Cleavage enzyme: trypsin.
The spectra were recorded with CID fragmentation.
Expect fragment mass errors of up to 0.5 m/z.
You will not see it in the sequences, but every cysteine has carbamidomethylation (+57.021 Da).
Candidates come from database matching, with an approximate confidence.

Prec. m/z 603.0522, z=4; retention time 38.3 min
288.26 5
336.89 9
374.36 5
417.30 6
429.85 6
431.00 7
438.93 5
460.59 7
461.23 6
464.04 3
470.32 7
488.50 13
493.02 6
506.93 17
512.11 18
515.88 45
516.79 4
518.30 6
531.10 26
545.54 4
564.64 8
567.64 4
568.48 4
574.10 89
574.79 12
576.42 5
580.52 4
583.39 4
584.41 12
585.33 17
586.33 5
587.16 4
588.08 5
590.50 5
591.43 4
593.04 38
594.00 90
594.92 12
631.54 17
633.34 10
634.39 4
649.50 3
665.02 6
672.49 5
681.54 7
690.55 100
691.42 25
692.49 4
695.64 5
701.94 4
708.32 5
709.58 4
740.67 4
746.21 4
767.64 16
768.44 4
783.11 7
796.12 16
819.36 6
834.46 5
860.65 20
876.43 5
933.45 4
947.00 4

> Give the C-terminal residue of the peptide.
Arginine, i.e. R.

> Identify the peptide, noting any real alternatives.
PKKEDLSKPSGPDPGGEGDTELR
Conf.: 0.99
Alternatives: none in contention

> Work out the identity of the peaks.
288.26 -> y2, 417.30 -> y3, 512.11 -> b15^3+ or b9^2+, 515.88 -> y10^2+, 518.30 -> y4, 531.10 -> b16^3+, 574.10 -> b17^3+, 584.41 -> b11^2+, 593.04 -> b18^3+, 631.54 -> b19^3+, 633.34 -> y5, 634.39 -> y5 iso1, 690.55 -> b13^2+ or y6, 767.64 -> b15^2+, 796.12 -> b16^2+, 819.36 -> y7, 860.65 -> b17^2+, 876.43 -> y8, 933.45 -> y9

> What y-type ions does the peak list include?
y2, y3, y4, y5, y7, y8, y9 and y10.